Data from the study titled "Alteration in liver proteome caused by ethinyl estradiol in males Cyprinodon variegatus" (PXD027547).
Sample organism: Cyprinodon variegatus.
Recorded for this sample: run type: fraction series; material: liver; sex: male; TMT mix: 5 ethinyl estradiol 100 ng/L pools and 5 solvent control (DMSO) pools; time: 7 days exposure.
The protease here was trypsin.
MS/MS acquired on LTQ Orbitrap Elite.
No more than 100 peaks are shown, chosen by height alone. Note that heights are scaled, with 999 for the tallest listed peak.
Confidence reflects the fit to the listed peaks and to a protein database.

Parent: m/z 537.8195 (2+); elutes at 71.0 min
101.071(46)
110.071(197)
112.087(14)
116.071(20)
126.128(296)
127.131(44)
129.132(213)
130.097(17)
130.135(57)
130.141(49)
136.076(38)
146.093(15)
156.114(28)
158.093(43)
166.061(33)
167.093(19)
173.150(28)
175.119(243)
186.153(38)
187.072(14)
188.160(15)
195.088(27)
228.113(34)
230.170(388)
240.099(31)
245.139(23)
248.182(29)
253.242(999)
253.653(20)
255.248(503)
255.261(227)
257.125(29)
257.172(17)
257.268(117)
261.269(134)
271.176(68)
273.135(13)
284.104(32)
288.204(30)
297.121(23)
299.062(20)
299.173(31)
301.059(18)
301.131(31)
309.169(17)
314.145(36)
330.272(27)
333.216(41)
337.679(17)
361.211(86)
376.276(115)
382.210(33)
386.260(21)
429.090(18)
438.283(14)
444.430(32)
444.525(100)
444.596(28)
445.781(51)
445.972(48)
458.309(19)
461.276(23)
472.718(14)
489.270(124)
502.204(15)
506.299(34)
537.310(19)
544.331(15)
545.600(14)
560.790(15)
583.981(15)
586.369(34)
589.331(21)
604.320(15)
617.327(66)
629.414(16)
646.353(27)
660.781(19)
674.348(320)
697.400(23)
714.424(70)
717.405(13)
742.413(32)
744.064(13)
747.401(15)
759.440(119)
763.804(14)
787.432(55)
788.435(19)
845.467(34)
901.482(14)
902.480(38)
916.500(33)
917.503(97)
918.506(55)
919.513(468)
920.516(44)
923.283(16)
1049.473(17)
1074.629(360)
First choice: [+229.1629]-MQQGIIR (confidence 99%)
Mods: a TMT 6/10/11-plex tag on the N-terminus
Share of listed intensity explained: 39%
Observed mass: 1073.624 Da
Labelled peaks:
m/z 175.119: y1
m/z 288.204: y2
m/z 458.309: y4
m/z 586.369: y5
m/z 714.424: y6
m/z 361.211: b1
m/z 489.270: b2
m/z 617.327: b3
m/z 674.348: b4
m/z 787.432: b5
m/z 158.093: y1-NH3
m/z 271.176: y2-NH3
m/z 697.400: y6-NH3
m/z 333.216: a1
m/z 461.276: a2
m/z 589.331: a3
m/z 646.353: a4
m/z 759.440: a5
m/z 1074.629: p
m/z 101.071: immonium Q
m/z 112.087: immonium R-NH3
m/z 230.170: intact tag
m/z 126.128: tag reporter
m/z 127.131: tag reporter
m/z 129.132: tag reporter
m/z 130.135: tag reporter
m/z 130.141: tag reporter
m/z 788.435: b5+i